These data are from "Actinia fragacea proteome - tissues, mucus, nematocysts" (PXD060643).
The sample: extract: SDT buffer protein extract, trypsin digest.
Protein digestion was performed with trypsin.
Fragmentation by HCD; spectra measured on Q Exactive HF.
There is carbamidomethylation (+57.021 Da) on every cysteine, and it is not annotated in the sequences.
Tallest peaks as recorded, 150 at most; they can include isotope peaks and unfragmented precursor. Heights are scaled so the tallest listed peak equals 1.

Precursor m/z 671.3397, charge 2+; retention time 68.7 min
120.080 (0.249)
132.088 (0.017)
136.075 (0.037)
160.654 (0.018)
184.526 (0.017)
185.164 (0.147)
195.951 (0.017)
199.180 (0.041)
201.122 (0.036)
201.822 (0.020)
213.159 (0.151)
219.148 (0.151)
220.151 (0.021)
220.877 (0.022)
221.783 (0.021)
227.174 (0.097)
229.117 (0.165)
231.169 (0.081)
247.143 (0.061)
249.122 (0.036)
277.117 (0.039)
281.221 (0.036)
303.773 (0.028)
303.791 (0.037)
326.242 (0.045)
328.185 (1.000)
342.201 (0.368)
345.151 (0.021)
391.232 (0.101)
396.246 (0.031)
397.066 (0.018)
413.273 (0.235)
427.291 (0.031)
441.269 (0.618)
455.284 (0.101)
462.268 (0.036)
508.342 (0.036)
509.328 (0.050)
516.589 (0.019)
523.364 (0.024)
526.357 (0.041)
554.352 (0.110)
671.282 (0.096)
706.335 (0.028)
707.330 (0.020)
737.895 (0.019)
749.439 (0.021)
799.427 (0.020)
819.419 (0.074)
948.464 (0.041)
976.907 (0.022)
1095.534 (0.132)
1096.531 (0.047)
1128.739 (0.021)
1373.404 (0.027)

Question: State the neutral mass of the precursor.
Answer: The neutral mass is 1340.665 Da, from (m/z − 1.00728) × 2.

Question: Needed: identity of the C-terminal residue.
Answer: The residue is lysine (K).

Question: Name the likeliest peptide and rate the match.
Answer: FVFEIDEAPFK, probability 0.99

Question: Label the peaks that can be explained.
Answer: y3 +PFK 391.23, y4 +A 462.27, y6 +DE 706.34, y7 +I 819.42, y8 +E 948.46, y9 +F 1095.53, b2 +FV 247.14, a2 219.15, imm(F) 120.08, a2 isotope 220.15, y9 isotope 1096.53

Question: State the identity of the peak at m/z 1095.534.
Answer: m/z 1095.534 is y9: the last 9 residues (FEIDEAPFK), charge 1+.